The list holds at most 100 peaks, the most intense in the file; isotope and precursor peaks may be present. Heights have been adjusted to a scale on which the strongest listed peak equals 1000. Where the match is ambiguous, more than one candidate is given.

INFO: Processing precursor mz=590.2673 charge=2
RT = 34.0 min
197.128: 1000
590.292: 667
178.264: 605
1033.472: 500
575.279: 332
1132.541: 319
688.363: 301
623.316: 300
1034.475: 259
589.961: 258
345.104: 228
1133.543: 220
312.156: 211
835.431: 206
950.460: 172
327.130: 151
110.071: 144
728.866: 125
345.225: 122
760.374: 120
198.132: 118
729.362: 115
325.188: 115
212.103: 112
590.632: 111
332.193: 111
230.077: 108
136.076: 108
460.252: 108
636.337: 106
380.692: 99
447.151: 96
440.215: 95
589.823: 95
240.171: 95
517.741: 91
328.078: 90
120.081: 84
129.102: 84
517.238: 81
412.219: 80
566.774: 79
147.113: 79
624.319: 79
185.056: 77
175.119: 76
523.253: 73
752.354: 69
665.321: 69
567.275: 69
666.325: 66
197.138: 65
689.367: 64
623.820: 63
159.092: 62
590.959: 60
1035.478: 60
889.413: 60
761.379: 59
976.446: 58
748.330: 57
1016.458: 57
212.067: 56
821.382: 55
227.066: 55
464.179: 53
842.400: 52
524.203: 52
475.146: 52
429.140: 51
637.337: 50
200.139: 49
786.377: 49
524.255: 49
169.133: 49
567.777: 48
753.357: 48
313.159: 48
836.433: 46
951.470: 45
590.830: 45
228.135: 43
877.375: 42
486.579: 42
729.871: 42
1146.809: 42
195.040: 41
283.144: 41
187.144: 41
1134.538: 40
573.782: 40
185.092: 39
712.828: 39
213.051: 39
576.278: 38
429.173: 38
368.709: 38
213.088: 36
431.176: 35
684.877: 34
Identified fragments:
- y5, 575.279
- y6, 688.363
- b3, 345.104
- y7, 835.431
- y8, 950.460
- y3, 332.193
- b2, 230.077
- b3-NH3, 328.078
- imm. F, 120.081
- y1-H2O, 129.102
- y1, 147.113
- y6 M+1, 689.367
- b2-H2O, 212.067
- b4-NH3, 475.146
- y7 M+1, 836.433
- y8 M+1, 951.470
- b2-NH3, 213.051
- y5 M+1, 576.278
- internal-NEGQ, 429.173
Candidate: DNDFLNEGQK [fair, 70%] or DNDFINEGQK [speculative, 30%]
These differ only by I and L, which have the same mass.

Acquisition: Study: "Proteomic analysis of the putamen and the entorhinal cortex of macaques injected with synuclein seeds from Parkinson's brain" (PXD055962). Digested with trypsin. Instrument: Orbitrap Fusion Lumos (fragmentation by HCD).